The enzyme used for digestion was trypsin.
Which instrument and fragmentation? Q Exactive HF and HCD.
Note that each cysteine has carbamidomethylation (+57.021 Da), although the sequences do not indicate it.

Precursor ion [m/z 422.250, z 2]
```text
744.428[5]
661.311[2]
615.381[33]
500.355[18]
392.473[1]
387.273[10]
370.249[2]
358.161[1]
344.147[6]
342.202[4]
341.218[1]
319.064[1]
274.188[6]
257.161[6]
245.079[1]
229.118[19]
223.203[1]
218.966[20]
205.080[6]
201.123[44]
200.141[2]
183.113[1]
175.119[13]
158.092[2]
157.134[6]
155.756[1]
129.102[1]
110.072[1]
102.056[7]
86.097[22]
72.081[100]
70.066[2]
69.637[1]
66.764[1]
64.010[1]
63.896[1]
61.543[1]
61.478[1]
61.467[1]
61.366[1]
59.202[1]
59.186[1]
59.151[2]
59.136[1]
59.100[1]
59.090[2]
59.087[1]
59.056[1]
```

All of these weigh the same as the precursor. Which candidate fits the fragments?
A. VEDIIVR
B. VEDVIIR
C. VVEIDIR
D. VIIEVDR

VEDIIVR (A). Series b and y, matched ions: 8 for A, 6 for B, 2 for C and 2 for D.

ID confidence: 0.99
What each peak is: 72.081: immonium V; 86.097: immonium L/I; 102.056: immonium E; 158.092: y1-NH3; 175.119: y1; 201.123: a2; 229.118: b2; 245.079: internal ED; 257.161: y2-NH3; 274.188: y2; 342.202: internal DII; 344.147: b3; 358.161: internal EDI; 370.249: y3-NH3; 387.273: y3; 500.355: y4; 615.381: y5; 744.428: y6